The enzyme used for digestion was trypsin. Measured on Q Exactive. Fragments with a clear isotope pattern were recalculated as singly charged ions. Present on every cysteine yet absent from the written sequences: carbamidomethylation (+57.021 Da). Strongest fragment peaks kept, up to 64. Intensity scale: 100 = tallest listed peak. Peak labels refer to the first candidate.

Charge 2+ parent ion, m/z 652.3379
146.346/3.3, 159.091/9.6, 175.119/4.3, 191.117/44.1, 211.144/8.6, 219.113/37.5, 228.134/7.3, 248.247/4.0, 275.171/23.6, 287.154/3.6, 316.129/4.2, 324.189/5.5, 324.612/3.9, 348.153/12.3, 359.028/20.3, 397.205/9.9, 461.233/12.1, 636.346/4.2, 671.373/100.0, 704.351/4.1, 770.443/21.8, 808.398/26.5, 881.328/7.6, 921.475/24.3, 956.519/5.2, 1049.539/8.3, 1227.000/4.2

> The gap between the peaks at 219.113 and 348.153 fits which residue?
The step is 129.040; glutamate (E) has residue mass 129.043 and matches it.

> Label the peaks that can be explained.
159.091	immonium W
191.117	a2
211.144	int. PI
219.113	b2
275.171	y2
316.129	int. EW
348.153	b3
397.205	int. PIAD
461.233	y4
671.373	y6
770.443	y7
956.519	y8

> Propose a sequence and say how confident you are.
AFEWVPIADQK (0.99)

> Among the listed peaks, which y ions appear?
y2, y4, y6, y7 and y8.

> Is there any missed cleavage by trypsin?
Zero.